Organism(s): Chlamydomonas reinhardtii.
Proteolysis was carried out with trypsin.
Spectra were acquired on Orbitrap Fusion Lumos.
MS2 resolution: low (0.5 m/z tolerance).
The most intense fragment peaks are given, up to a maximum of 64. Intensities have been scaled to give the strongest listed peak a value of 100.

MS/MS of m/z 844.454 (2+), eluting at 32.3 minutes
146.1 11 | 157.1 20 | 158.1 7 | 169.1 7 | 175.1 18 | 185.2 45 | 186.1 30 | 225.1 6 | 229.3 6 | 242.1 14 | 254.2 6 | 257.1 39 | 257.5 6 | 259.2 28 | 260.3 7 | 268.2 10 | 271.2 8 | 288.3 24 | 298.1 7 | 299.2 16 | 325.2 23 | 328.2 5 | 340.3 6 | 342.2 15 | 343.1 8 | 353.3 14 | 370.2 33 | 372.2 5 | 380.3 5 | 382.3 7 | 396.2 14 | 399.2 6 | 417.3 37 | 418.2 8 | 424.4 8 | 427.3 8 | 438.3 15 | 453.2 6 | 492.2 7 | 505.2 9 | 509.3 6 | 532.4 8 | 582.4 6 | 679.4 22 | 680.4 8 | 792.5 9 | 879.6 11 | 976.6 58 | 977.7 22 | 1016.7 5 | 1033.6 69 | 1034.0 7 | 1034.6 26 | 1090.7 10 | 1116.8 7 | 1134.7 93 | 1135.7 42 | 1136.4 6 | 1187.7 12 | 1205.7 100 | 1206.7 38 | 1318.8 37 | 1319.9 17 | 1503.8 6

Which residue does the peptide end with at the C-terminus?
Arginine [R].

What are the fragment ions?
y11 = 1205.7; y10 = 1134.7; y9 = 1033.6; y8 = 976.6; b2 = 185.2; y10 iso1 = 1135.7; y11 iso1 = 1206.7; y12 = 1318.8; y3 = 417.3; b4 = 370.2; y2 = 288.3; y8 iso1 = 977.7; y5 = 679.4; y1-H2O or a2 = 157.1; y1 = 175.1; y12 iso1 = 1319.9; a4 = 342.2; b3 = 242.1; b4-NH3 = 353.3; y11-H2O = 1187.7; y7 = 879.6; y6 = 792.5; y3 iso1 = 418.2; y2-NH3 = 271.2; y4 = 532.4; y5 iso1 = 680.4; y14 = 1503.8; y3-H2O = 399.2; b3-NH3 = 225.1; y9-NH3 = 1016.7

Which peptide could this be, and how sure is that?
  IAGQLATGPSIFDELR (confidence 99%)

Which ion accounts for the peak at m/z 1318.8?
The peak at m/z 1318.8 is assigned to y12, which represents the last 12 residues (LATGPSIFDELR), charge 1+.

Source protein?
Uncharacterized protein (CHLRE_03g167400v5, A0A2K3DWT8), residues 137 to 152.